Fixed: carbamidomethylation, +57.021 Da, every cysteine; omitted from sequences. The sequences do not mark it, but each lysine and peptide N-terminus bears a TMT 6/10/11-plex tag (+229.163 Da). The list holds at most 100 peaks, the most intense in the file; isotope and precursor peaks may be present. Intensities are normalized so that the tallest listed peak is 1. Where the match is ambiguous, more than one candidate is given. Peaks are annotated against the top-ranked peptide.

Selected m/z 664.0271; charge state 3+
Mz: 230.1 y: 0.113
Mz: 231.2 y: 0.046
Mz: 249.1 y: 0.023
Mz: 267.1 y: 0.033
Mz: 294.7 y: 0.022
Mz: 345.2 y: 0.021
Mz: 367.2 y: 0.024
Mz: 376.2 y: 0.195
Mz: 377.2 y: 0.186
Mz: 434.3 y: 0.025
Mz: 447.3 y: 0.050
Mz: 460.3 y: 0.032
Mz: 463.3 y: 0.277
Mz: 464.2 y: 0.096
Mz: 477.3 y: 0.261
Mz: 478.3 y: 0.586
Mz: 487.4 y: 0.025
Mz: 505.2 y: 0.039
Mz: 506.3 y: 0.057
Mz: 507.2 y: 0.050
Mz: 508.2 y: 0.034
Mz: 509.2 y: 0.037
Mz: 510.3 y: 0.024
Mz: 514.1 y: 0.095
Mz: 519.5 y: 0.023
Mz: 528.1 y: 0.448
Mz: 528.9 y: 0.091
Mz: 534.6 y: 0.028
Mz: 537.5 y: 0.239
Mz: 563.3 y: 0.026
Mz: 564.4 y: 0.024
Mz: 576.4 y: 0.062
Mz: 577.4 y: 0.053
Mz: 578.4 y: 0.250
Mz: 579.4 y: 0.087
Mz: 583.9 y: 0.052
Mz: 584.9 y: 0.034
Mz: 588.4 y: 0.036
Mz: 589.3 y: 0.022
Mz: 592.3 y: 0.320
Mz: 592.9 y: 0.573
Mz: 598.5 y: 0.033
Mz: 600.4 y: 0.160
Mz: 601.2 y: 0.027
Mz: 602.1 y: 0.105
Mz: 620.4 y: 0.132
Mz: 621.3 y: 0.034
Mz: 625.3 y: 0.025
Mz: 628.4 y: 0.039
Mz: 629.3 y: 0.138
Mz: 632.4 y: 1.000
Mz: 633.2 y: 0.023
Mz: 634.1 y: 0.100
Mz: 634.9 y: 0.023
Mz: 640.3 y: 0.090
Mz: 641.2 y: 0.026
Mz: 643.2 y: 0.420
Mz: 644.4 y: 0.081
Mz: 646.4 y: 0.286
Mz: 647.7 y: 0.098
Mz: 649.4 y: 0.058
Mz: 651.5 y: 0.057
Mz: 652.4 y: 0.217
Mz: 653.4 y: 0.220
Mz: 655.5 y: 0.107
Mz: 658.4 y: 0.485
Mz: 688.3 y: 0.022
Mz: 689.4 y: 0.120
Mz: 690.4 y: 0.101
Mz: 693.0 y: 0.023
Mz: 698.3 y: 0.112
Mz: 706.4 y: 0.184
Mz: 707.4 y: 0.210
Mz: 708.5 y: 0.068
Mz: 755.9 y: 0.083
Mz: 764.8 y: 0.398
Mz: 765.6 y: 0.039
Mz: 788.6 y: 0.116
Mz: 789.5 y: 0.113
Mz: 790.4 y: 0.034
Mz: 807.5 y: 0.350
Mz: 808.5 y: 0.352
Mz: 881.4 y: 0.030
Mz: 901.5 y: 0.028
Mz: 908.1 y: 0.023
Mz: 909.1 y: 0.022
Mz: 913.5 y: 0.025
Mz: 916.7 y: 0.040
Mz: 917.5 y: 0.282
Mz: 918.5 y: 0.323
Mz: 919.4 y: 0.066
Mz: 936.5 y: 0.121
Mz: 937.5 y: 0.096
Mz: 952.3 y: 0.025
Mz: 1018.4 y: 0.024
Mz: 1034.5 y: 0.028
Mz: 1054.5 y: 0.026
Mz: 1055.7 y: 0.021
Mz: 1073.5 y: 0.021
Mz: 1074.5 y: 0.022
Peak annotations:
| m/z | ion |
|---|---|
| 376.2 | y1 |
| 463.3 | y2 |
| 578.4 | y3 |
| 706.4 | y4 |
| 807.5 | y5 |
| 936.5 | y6 |
| 1073.5 | y7 |
| 537.5 | y7++ |
| 602.1 | y8++ |
| 576.4 | b3 |
| 689.4 | b4 |
| 788.6 | b5 |
| 917.5 | b6 |
| 1054.5 | b7 |
| 528.1 | b7++ |
| 592.3 | b8++ |
| 643.2 | b9++ |
| 764.8 | b11++ |
| 688.3 | y4-H2O |
| 658.4 | p-H2O+++ |
| 464.2 | y2 iso1 |
| 579.4 | y3 iso1 |
| 1055.7 | b7 iso1 |
Candidate sequences:
  AQFLVEHETQDSK [99%]
PTMs: only the fixed ones
Elemental formula: C82[13C]8H142N20[15N]2O28
Share of listed intensity explained: 38%
Bonds covered: 10 of 12
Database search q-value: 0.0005
From protein: Protein tyrosine phosphatase domain-containing protein 1 (PTPDC1, A2A3K4)
Species: Homo sapiens
Neutral mass: 1989.059 Da
Order not fixed by the main ion series: A1-F3

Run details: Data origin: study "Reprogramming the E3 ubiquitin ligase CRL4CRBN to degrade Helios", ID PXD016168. The sample material stems from Homo sapiens. Cleaved with trypsin. Precursors were fragmented using CID; instrument: Orbitrap Fusion Lumos. The fragment scans are low resolution (about ±0.5 m/z).